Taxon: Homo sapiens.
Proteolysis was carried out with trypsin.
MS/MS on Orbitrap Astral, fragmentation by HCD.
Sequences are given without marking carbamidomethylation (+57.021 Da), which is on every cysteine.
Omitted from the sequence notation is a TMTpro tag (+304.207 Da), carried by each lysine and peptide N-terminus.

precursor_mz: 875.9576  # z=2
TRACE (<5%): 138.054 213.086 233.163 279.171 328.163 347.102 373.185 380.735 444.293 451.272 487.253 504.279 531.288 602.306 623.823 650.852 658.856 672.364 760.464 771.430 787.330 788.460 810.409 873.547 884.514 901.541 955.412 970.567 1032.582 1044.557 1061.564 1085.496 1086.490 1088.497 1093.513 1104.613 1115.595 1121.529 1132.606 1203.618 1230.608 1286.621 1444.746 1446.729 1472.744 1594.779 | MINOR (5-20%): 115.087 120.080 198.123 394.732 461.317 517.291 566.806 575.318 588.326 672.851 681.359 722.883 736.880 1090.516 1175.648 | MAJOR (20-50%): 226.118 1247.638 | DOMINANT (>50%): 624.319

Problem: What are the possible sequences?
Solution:
1) RPTEICADPQFI, 99%

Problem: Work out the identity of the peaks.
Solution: 624.319 (b8^2) | 1247.638 (b8) | 226.118 (int(PQ)) | 120.080 (imm(F)) | 566.806 (b7^2) | 461.317 (b1) | 198.123 (int(PQ-28)) | 672.851 (b9^2) | 736.880 (b10^2) | 531.288 (b6^2) | 504.279 (y4) | 279.171 (y2) | 1104.613 (a7) | 347.102 (int(CAD)) | 771.430 (b4-17) | 1230.608 (b8-17) | 788.460 (b4) | 487.253 (y4-17) | 373.185 (int(PQF)) | 884.514 (b5-17) | 1061.564 (b6) | 760.464 (a4) | 213.086 (int(DP)) | 901.541 (b5) | 873.547 (a5) | 810.409 (b11^2) | 1472.744 (b10) | 1115.595 (b7-17) | 1044.557 (b6-17) | 1444.746 (a10) | 1132.606 (b7)